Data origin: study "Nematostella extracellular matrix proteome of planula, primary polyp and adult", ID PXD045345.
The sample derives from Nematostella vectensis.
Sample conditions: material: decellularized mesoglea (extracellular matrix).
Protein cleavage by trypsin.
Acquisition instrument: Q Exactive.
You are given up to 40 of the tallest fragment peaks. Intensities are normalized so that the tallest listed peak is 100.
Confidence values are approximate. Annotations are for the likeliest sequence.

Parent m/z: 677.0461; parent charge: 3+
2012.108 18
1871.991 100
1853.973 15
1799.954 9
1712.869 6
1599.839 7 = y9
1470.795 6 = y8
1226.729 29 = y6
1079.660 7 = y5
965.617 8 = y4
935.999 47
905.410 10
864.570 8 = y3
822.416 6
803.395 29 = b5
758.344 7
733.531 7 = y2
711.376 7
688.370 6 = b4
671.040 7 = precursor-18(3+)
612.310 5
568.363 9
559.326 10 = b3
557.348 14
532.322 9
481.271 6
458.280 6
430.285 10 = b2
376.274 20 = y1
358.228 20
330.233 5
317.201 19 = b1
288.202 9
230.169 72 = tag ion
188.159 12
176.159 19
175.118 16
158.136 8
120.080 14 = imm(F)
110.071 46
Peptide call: (+229.16)-SIEEDFNTMK(+229.16)K(+229.16)
Match probability: 99%
Modified residues: a TMT 6/10/11-plex tag on the N-terminus, a TMT 6/10/11-plex tag on K10 and a TMT 6/10/11-plex tag on K11
Cleavages seen: 10 of 10
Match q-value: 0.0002
Precursor neutral mass: 2028.116 Da